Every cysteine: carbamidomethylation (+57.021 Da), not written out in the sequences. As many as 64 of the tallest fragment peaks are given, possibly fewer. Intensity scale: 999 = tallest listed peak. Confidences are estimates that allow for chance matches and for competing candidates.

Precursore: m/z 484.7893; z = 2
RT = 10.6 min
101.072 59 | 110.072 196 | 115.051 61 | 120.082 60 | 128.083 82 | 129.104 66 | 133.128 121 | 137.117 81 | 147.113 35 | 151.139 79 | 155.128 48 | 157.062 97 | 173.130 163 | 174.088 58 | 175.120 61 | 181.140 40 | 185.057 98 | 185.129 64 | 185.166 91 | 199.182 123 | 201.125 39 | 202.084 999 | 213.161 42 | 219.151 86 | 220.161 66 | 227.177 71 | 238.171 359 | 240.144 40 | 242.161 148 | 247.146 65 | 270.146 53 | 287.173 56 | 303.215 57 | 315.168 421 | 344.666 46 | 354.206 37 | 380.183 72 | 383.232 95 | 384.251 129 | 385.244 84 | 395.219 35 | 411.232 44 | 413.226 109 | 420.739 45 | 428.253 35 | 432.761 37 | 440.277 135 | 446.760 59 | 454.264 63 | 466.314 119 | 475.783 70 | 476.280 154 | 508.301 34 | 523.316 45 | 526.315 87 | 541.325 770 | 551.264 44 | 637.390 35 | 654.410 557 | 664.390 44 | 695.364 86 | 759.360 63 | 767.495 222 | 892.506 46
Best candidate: SNLITHRK
Confidence: high
Calculated monoisotopic mass: 967.5563 Da
Mass error: +8.0 ppm
Share of listed intensity explained: 58%
Bonds covered: 6 of 7
Neutral mass: 967.564 Da
Labelled peaks: 110.072 (H immonium); 129.104 (y1-H2O); 147.113 (y1); 174.088 (a2); 185.057 (b2-NH3); 199.182 (LI-CO internal); 202.084 (b2); 227.177 (LI internal); 287.173 (a3); 303.215 (y2); 315.168 (b3); 384.251 (y6++); 395.219 (THR internal); 428.253 (b4); 432.761 (y7-NH3++); 440.277 (y3); 475.783 (prec-H2O++); 476.280 (prec-NH3++); 508.301 (ITHR internal); 523.316 (y4-H2O); 541.325 (y4); 654.410 (y5); 767.495 (y6)

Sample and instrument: Biological source: Homo sapiens. The sample: extract: whole proteome; method: triplex SILAC (light/medium/heavy), basic reversed-phase fractionation, Q Exactive; silac mix: light DMSO, medium lenalidomide 1 uM, heavy lenalidomide 10 uM; fraction: 18. Proteins were digested with trypsin. Fragmentation = HCD.